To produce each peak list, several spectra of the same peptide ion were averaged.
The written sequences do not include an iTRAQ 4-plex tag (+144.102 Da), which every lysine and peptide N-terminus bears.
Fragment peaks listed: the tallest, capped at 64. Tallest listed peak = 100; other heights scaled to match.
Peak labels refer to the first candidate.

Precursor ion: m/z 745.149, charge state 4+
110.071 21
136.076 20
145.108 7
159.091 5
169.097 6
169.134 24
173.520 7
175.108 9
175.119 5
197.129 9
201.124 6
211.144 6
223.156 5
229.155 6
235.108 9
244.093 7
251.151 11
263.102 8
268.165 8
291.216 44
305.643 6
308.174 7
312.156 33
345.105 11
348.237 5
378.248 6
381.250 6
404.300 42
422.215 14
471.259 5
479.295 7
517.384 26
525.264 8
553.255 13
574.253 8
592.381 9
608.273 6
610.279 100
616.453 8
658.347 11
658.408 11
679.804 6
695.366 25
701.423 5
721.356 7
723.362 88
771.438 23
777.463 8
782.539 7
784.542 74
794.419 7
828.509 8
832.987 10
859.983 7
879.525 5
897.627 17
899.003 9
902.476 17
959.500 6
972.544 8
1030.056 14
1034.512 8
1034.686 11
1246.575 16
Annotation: 110.071: Imm-H, 136.076: Imm-Y, 145.108: whole tag, 169.097: int. PA, 169.134: int. PV-28, 197.129: int. PV, 211.144: int. LP, 223.156: int. LH-28, 235.108: int. DF-28, 244.093: int. DQ, 251.151: int. LH, 263.102: int. DF, 268.165: int. GLP, 291.216: y1, 308.174: b1, 312.156: int. PVD, 381.250: int. LPAV, 404.300: y2, 422.215: b2, 517.384: y3, 525.264: a3, 553.255: b3, 574.253: int. PVDFD, 610.279: b4, 616.453: y4, 695.366: a5, 723.362: b5, 777.463: y12^2+, 784.542: y6, 832.987: y13-17^2+, 897.627: y7, 899.003: y14^2+, 972.544: y15^2+, 1030.056: y16^2+, 1034.512: b8, 1034.686: y8
What it could be:
- YNMGLPVDFDQYNELHLPAVILK	99%
Elemental formula: C133[13C]6H213N31[15N]2O37S
Intensity explained: 76%
Cleavages seen: 16 of 22
Order not shown by the fragments: P6-V7, D10-Q11, Y12-L15, P18-A19

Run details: Species: Plasmodium falciparum. Fragment ions were generated by HCD.